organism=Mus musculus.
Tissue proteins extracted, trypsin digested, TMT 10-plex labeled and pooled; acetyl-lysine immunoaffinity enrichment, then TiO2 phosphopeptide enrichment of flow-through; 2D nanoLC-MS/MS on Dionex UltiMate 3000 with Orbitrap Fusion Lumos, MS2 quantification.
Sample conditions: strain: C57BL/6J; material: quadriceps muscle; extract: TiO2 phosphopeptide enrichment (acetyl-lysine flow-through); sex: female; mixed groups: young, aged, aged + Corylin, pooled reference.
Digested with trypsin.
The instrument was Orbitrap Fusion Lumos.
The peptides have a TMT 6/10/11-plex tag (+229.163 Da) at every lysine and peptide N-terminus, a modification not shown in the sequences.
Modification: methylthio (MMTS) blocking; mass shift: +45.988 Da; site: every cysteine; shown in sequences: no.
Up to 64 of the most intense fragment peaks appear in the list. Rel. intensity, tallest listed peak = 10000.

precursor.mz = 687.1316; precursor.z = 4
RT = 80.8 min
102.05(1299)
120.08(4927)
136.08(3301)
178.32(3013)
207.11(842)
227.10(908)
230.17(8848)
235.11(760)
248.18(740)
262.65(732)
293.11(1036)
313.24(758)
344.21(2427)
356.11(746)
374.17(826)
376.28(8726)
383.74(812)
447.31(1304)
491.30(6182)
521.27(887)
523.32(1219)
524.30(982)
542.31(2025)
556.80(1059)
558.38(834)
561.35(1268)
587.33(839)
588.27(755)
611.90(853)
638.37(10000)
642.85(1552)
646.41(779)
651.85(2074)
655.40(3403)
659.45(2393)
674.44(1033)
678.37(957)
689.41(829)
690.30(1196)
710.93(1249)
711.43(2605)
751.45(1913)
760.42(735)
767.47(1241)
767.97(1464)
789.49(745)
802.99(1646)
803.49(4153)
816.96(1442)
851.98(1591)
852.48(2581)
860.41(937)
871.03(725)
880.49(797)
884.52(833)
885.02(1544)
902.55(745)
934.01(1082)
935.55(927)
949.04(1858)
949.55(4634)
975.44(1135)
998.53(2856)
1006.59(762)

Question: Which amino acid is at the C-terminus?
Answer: Lysine, symbol K.

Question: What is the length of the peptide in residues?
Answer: A total of 17 residues.

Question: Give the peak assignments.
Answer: 638.37 (y3+), 230.17 (cleaved tag), 376.28 (y1+), 491.30 (y2+), 120.08 (imm. F), 655.40 (b4+), 136.08 (imm. Y), 852.48 (b11++ 13C), 344.21 (b1+), 542.31 (b3+), 751.45 (y4+), 949.04 (b13-H3PO4++), 802.99 (b11-H3PO4++), 851.98 (b11++), 885.02 (b12-H3PO4++ 13C), 767.97 (b10-H3PO4++ 13C), 102.05 (imm. E), 710.93 (b9-H3PO4++), 767.47 (b10-H3PO4++), 293.11 (int(YE)), 524.30 (b3-H2O+), 611.90 (b7++), 207.11 (int(AY-CO)), 884.52 (b12-H3PO4++), 880.49 (y5+), 646.41 (b8-H3PO4++), 235.11 (int(AY))

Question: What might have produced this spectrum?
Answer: NPTIPLKS[Phospho]ELAYEIFDK
Probability: 99%